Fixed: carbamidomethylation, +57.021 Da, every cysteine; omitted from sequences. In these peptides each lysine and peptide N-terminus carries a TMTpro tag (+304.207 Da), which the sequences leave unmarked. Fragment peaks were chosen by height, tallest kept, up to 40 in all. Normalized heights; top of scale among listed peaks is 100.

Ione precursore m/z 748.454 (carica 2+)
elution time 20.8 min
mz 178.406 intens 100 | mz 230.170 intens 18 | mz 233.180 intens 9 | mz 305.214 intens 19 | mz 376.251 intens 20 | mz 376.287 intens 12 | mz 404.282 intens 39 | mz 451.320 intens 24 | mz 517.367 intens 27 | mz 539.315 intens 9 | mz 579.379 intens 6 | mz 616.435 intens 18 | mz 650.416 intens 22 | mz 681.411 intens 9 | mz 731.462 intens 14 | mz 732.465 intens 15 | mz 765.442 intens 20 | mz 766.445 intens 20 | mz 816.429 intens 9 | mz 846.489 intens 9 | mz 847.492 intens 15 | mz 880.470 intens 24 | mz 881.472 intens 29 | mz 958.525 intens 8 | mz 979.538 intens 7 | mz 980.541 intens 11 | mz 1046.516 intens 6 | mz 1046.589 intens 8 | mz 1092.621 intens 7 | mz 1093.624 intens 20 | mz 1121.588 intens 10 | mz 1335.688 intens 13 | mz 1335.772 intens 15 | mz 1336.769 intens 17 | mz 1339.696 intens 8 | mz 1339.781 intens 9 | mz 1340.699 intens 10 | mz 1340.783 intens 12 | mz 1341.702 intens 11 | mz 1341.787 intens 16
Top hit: VLVN(deam)DAQK - firm
Mods: deamidation on N4 | Theoretical neutral mass: 1494.8903 Da | Matched intensity: 37% | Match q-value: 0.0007 | Stretches of unproven order: none
Ion assignments: [(305.214, "tag ion"), (376.287, "a1"), (404.282, "b1"), (451.320, "y1"), (517.367, "b2"), (579.379, "y2"), (616.435, "b3"), (650.416, "y3"), (731.462, "b4"), (765.442, "y4"), (846.489, "b5"), (880.470, "y5"), (979.538, "y6"), (1092.621, "y7")]

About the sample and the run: The sample under study is from Homo sapiens. Digestion of the proteins employed trypsin. Which instrument and fragmentation? Orbitrap Fusion Lumos and HCD.